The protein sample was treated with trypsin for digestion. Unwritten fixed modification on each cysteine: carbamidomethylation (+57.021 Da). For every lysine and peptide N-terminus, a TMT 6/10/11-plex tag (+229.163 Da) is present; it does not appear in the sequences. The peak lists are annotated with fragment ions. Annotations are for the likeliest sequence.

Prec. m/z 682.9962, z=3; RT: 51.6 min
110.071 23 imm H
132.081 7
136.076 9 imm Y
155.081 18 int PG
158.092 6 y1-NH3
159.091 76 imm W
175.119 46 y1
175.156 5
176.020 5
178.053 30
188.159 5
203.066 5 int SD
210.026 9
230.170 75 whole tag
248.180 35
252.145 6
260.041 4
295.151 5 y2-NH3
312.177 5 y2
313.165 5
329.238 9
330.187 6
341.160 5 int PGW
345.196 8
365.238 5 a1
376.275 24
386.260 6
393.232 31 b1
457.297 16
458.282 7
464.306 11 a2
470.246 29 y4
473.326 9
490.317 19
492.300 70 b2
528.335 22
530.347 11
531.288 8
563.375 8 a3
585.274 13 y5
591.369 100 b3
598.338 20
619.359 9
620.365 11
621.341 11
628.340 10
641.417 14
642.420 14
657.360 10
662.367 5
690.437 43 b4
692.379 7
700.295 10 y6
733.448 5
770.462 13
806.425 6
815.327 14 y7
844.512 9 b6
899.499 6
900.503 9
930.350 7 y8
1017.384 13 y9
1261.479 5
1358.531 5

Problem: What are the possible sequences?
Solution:
#1 YVVVPGWSDDDDSAHR: confident, 99%
Looks chimeric with: VQALEEANNDLENK/3 at m/z 682.37, with y1 376.275, b2 457.297, y2 490.317, b3 528.335, y3 619.359, b4 641.417, b5 770.462, b6 899.499